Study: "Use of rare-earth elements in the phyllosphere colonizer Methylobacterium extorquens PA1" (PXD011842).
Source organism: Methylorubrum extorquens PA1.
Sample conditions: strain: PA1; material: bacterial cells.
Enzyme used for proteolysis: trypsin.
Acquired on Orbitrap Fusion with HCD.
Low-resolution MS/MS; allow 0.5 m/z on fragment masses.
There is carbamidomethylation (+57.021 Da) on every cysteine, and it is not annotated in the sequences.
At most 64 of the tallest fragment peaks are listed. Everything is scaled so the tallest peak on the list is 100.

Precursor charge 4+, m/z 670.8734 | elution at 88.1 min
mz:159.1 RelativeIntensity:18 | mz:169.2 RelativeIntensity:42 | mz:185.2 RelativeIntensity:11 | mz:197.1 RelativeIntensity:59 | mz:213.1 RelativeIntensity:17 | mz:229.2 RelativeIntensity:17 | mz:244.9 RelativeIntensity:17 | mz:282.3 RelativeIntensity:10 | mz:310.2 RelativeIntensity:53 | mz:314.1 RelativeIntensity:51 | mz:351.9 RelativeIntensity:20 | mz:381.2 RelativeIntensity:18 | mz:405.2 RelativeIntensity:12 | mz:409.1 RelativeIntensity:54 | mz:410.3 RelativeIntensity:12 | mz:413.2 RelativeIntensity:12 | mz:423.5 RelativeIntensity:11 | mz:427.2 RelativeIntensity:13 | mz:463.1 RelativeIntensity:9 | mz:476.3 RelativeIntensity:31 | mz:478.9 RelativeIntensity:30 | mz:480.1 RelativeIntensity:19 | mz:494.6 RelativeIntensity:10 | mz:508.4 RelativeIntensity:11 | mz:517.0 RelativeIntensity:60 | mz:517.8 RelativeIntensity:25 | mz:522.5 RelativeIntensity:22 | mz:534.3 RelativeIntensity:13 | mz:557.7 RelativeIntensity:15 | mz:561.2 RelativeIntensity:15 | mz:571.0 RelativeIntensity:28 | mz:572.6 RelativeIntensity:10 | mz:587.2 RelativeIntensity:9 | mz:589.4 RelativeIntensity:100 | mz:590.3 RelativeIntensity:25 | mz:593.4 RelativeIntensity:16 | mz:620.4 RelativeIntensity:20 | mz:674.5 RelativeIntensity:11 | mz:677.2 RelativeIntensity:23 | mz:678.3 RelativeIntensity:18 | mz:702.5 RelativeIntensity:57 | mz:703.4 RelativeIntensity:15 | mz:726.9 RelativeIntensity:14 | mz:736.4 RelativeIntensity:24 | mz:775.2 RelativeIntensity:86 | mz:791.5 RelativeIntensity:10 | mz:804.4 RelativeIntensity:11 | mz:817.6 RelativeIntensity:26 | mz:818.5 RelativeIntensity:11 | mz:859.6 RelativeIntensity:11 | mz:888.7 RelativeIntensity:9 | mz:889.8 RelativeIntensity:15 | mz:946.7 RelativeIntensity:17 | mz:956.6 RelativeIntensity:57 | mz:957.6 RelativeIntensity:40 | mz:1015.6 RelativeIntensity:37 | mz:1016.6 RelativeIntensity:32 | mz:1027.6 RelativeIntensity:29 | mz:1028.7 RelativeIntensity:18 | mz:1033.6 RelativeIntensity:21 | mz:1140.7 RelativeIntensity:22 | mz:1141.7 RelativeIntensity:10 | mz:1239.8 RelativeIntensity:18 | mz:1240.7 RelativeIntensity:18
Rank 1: HGPIALIDESVPVIVIAPHDAIFEK
Assignment confidence: 99%
Molecular formula: C125H198N30O35
Calculated mass: 2679.4636 Da
Precursor mass error: +0.3 ppm
Explained intensity: 50%
Cleavages seen: 13 of 24
Taxon: Methylorubrum extorquens
Neutral mass: 2679.464 Da
Order not fixed by the main ion series: H1-A5, P12-V13, H19-K25
Fragment matches:
- 351.9: b7++
- 476.3: b5
- 478.9: y8++
- 571.0: y10++
- 589.4: b6
- 590.3: b6 iso1
- 620.4: y11++
- 674.5: a7
- 677.2: y12++
- 702.5: b7
- 703.4: b7 iso1
- 775.2: y14++
- 817.6: b8
- 818.5: b8 iso1
- 859.6: y7
- 946.7: b9
- 956.6: y8
- 957.6: y8 iso1
- 1015.6: b10-H2O
- 1027.6: y9
- 1028.7: y9 iso1
- 1033.6: b10
- 1140.7: y10
- 1141.7: y10 iso1
- 1239.8: y11
- 1240.7: y11 iso1